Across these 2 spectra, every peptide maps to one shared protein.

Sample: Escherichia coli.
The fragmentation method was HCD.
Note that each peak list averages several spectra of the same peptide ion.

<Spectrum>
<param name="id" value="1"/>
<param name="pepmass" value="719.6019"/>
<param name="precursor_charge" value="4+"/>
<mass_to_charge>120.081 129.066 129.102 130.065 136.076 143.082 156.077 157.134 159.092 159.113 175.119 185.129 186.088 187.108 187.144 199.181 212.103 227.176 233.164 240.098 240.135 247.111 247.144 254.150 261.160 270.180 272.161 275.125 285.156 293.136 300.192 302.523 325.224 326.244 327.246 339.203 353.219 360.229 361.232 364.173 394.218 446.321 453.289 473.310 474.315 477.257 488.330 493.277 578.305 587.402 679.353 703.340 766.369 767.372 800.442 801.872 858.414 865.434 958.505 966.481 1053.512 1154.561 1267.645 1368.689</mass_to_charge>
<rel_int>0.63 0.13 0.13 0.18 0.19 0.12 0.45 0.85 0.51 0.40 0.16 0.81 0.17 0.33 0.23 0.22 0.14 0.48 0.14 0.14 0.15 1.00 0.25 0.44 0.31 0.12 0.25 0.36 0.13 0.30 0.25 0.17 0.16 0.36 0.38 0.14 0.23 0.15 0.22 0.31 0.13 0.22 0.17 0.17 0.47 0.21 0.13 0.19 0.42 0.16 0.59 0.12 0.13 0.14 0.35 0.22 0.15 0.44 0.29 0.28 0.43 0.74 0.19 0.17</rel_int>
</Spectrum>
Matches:
#1 LASVFSSTGTGGGQEQTITSTWTTLAHH: confident
What each peak is: 120.081 (immonium F), 156.077 (y(1)), 157.134 (a(2)), 159.092 (immonium W), 159.113 (SV-CO internal), 185.129 (b(2)), 186.088 (GQ internal), 187.108 (SV internal), 247.144 (VF internal), 254.150 (b(3)-H2O), 272.161 (b(3)), 275.125 (y(2)-H2O), 293.136 (y(2)), 353.219 (b(4)-H2O), 364.173 (y(3)), 477.257 (y(4)), 578.305 (y(5)), 679.353 (y(6)), 865.434 (y(7)), 966.481 (y(8)), 1053.512 (y(9)), 1154.561 (y(10)), 1267.645 (y(11)), 1368.689 (y(12))

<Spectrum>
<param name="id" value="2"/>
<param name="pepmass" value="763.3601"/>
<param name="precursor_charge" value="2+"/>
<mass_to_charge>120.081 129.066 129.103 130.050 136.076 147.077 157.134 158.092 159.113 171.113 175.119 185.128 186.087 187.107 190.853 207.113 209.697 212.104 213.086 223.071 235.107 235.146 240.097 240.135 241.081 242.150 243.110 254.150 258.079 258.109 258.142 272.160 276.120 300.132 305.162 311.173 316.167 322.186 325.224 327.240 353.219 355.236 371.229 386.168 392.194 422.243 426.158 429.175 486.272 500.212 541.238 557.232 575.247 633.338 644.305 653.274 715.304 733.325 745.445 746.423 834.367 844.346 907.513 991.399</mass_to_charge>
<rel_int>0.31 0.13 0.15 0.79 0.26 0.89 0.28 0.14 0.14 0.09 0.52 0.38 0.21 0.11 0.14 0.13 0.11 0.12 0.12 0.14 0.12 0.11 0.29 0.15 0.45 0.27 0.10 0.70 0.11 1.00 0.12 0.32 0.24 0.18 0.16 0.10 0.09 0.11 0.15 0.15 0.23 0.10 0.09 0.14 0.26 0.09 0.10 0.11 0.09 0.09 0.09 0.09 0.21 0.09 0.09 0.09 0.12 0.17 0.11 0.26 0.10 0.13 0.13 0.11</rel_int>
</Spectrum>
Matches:
#1 LASVFSSTGTGGGQEQ: confident
What each peak is: 120.081 (immonium F), 129.066 (y(1)-H2O), 130.050 (y(1)-NH3), 147.077 (y(1)), 157.134 (a(2)), 158.092 (GQ-CO internal), 159.113 (SV-CO internal), 185.128 (b(2)), 186.087 (GQ internal), 187.107 (SV internal), 207.113 (FS-CO internal), 235.107 (FS internal), 240.135 (ASV-H2O internal), 243.110 (GGQ internal), 254.150 (b(3)-H2O), 258.109 (y(2)-H2O), 258.142 (ASV internal), 272.160 (b(3)), 276.120 (y(2)), 300.132 (GGGQ internal), 353.219 (b(4)-H2O), 371.229 (b(4)), 386.168 (y(3)-H2O), 500.212 (y(5)-H2O), 557.232 (y(6)-H2O), 575.247 (y(6)), 715.304 (y(8)-H2O), 733.325 (y(8)), 834.367 (y(9)), 991.399 (y(11)-NH3)

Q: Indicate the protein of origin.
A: NAD(P)H dehydrogenase (quinone) (wrbA, P0A8G6).

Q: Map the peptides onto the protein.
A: LASVFSSTGTGGGQEQ (107-122), LASVFSSTGTGGGQEQTITSTWTTLAHH (107-134).

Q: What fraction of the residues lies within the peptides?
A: 28 of 198 residues; coverage 14%.